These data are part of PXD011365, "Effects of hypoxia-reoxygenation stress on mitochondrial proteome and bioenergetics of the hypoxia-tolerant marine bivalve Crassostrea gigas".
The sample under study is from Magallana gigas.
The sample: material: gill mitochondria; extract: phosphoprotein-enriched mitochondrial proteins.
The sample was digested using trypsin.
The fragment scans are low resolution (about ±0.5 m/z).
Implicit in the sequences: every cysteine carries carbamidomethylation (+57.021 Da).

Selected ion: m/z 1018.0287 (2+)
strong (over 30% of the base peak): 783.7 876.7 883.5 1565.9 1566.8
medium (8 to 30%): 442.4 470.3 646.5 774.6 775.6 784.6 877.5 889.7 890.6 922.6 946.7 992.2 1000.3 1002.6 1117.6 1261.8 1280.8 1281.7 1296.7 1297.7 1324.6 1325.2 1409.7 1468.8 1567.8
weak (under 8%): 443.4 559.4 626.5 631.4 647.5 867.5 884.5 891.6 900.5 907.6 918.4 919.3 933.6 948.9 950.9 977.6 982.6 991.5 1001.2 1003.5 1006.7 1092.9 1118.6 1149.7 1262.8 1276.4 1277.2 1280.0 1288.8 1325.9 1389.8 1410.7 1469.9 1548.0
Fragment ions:
a4 442.4
b4 470.3
y5 559.4
a6 626.5
y6 646.5
y6+i 647.5
y8 774.6
y8+i 775.6
y15(2+) 783.7
y16-18(2+) 867.5
y16(2+) 876.7
y9 889.7
b8-18 900.5
y10 1002.6
y10+i 1003.5
y11 1117.6
y12 1280.8
y12+i 1281.7
b13 1389.8
y14 1468.8
y14+i 1469.9
y15-18 1548.0
y15 1565.9
y15+i 1566.8
Rank 1: LGLWPSTYDLDGASSALLR (99%)
Molecular formula: C92H143N23O29 | Theoretical neutral mass: 2034.0422 Da | Mass error: +0.3 ppm | Cleavages seen: 10 of 18